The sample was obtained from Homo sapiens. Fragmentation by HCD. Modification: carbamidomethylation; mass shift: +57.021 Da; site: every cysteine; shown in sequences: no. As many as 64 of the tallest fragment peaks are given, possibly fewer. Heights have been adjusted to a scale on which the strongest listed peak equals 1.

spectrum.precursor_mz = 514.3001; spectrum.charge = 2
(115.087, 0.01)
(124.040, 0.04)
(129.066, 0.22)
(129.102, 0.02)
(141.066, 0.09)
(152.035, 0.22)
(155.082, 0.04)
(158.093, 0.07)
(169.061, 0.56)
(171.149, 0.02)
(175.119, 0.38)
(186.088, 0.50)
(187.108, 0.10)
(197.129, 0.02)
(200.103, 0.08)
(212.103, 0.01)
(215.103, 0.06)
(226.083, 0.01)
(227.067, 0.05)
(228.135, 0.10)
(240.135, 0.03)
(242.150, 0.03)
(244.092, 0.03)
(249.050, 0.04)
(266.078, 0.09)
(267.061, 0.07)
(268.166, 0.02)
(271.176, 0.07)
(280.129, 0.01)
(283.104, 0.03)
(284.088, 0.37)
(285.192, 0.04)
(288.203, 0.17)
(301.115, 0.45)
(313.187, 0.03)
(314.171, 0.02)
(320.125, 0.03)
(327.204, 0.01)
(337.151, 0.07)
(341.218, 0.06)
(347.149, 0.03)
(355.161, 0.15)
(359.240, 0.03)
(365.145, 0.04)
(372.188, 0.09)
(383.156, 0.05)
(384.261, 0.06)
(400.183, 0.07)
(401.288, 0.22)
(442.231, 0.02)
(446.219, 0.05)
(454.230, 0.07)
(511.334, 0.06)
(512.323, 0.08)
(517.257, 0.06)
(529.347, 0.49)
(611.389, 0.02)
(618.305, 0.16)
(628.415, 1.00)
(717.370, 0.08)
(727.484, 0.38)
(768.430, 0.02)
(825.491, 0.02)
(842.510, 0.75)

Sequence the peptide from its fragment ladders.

The precursor is at m/z 514.3001, its charge is 2+, and its neutral mass is 1026.586 Da.

Start at 19.018 (water plus a proton) and follow the y series from the C-terminus:
y1 175.119: +156.101 = R
y2 288.203: +113.084 = L/I
y3 401.288: +113.085 = L/I
y4 529.347: +128.059 = Q
y5 628.415: +99.068 = V
y6 727.484: +99.069 = V
y7 842.510: +115.026 = D
Remainder from the last y ion to MH+: 185.08 = tentatively A + N, or G + Q, order unknown

The b ladder begins at 1.007 (a proton) and is read from the N-terminus:
b2 186.088: +185.081 = tentatively A + N, or G + Q, order unknown
b3 301.115: +115.027 = D
b4 400.183: +99.068 = V

These singly charged ions give only part of the sequence: <185.081>DVVQLLR. Any L could be I.

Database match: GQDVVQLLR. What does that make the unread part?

GQ weighs 185.080, for the gap of 185.081.
The whole peptide comes to 1026.582 Da, against 1026.586 measured.

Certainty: confident
Identified fragments:
  158.093 a2
  169.061 b2-NH3
  175.119 y1
  186.088 b2
  187.108 internal DV-CO
  215.103 internal DV
  228.135 internal VQ
  242.150 internal QL
  244.092 internal QD
  271.176 y2-NH3
  283.104 b3-H2O
  284.088 b3-NH3
  288.203 y2
  301.115 b3
  314.171 internal DVV
  327.204 internal VVQ
  341.218 internal VQL
  372.188 a4
  383.156 b4-NH3
  384.261 y3-NH3
  400.183 b4
  401.288 y3
  442.231 internal QDVV
  511.334 y4-H2O
  512.323 y4-NH3
  529.347 y4
  611.389 y5-NH3
  628.415 y5
  727.484 y6
  825.491 y7-NH3
  842.510 y7